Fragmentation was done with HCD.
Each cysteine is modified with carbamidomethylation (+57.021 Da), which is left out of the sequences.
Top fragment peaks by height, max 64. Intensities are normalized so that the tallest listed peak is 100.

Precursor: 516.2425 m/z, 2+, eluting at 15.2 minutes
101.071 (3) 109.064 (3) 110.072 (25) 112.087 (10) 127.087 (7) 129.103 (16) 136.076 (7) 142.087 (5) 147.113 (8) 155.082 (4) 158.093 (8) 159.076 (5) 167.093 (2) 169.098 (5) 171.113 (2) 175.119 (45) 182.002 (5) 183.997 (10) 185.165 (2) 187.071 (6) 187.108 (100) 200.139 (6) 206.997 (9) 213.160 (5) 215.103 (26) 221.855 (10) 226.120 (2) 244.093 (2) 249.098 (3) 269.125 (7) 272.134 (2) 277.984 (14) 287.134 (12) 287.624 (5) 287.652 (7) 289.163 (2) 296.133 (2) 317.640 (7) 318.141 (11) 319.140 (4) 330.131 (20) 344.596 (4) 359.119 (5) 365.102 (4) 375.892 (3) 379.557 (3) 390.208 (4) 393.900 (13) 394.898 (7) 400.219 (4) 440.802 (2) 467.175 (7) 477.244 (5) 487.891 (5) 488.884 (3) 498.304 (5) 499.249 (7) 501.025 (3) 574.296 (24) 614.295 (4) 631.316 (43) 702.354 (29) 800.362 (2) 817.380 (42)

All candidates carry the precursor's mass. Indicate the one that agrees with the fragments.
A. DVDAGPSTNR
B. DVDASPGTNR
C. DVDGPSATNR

A (DVDAGPSTNR).

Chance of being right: 99%
Fragment matches:
a(2)	187.108
y(1)	175.119
y(6)	631.316
y(8)	817.380
y(7)	702.354
b(2)	215.103
y(5)	574.296
b(3)	330.131
imm(R-NH3)	112.087
y(1)-NH3	158.093
int GP-CO	127.087
y(5)(2+)	287.652
int DA	187.071
y(4)	477.244
int DA-CO	159.076
y(3)	390.208
int GP	155.082
y(6)-NH3	614.295
int AGP	226.120
y(8)-NH3	800.362
y(2)-NH3	272.134
int DAG	244.093
y(2)	289.163